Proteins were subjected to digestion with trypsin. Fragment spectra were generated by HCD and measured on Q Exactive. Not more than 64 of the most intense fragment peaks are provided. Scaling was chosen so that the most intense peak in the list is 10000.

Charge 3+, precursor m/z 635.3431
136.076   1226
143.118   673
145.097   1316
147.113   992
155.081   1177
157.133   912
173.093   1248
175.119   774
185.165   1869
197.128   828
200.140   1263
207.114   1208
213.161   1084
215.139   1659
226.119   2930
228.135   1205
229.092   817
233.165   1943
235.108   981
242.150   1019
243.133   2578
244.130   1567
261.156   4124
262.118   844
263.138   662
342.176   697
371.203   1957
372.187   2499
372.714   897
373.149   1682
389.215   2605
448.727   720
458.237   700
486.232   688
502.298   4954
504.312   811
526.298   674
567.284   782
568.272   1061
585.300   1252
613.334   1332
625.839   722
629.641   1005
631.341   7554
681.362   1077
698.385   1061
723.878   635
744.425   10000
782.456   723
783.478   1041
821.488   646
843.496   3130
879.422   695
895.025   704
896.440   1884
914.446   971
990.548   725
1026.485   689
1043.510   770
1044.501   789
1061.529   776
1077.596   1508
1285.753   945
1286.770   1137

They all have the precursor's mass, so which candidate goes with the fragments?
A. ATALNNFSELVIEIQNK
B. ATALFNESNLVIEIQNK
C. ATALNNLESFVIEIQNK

Option C, ATALNNLESFVIEIQNK. The counts of b and y ions that match are 12 for A, 11 for B and 14 for C.

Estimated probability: 0.99
Annotation: a2 145.097, y1 147.113, b2-H2O 155.081, b2 173.093, internal-VI-CO 185.165, internal-LN-CO 200.140, internal-SF-CO 207.114, internal-VI 213.161, internal-LE-CO 215.139, b3-H2O 226.119, internal-LN 228.135, internal-NN 229.092, internal-SF 235.108, internal-IQ 242.150, internal-LE 243.133, b3 244.130, y2 261.156, internal-LNN 342.176, y3-H2O 371.203, y3-NH3 372.187, y6 2+ 372.714, y3 389.215, y4 502.298, b6-H2O 567.284, b6-NH3 568.272, b6 585.300, y5-H2O 613.334, y5 631.341, b7-NH3 681.362, b7 698.385, y6 744.425, y7 843.496, b10-H2O 1043.510, b10-NH3 1044.501, b10 1061.529, y9 1077.596